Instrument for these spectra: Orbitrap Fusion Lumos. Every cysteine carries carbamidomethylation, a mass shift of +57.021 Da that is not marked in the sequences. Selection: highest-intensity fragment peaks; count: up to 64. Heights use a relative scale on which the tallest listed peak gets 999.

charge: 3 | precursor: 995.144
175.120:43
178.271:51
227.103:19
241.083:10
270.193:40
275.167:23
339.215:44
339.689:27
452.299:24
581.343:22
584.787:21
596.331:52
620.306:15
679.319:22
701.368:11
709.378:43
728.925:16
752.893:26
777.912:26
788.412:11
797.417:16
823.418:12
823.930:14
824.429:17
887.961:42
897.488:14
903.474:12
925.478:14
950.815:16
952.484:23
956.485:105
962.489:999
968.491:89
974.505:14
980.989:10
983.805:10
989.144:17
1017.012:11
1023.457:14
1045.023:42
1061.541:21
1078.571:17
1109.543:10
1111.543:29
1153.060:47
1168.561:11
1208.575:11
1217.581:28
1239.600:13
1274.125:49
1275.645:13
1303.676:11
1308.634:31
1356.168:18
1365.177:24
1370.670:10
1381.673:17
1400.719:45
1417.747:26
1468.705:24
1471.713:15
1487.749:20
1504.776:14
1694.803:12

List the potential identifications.
1. RLS(ph)LESEGAGEGAAASPELSALEEAFRR, 0.99

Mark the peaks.
175.120 y1 | 275.167 y4++ | 339.689 y5++ | 1078.571 y9 | 596.331 y10++ | 1417.747 y12 | 709.378 y12++ | 1504.776 y13 | 752.893 y13++ | 788.412 y14++ | 823.930 y15++ | 887.961 y17++ | 952.484 y18++ | 980.989 y19++ | 1045.023 y21++ | 1109.543 y22++ | 1153.060 y23++ | 1217.581 y24++ | 1274.125 y25++ | 270.193 b2 | 679.319 b5 | 1023.457 b9 | 903.474 y7-NH3 | 974.505 y8-NH3 | 1061.541 y9-NH3 | 1303.676 y11-NH3 | 1400.719 y12-NH3 | 1487.749 y13-NH3 | 1208.575 y24-H2O++ | 1308.634 y26-H3PO4++ | 1365.177 y27-H3PO4++ | 339.215 b3-H3PO4 | 452.299 b4-H3PO4 | 581.343 b5-H3PO4 | 797.417 b7-H3PO4 | 925.478 b9-H3PO4 | 1111.543 b11-H3PO4 | 1168.561 b12-H3PO4 | 584.787 b12-H3PO4++ | 1239.600 b13-H3PO4 | 620.306 b13-H3PO4++ | 1381.673 b15-H3PO4 | 1468.705 b16-H3PO4 | 1694.803 b18-H3PO4 | 1356.168 b27-H3PO4++ | 962.489 parent-H3PO4+++ | 989.144 parent-H2O+++ | 227.103 int. PE | 824.429 y15++ isotope

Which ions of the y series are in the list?
y1, y4, y5, y9, y10, y12, y13, y14, y15, y17, y18, y19, y21, y22, y23, y24 and y25.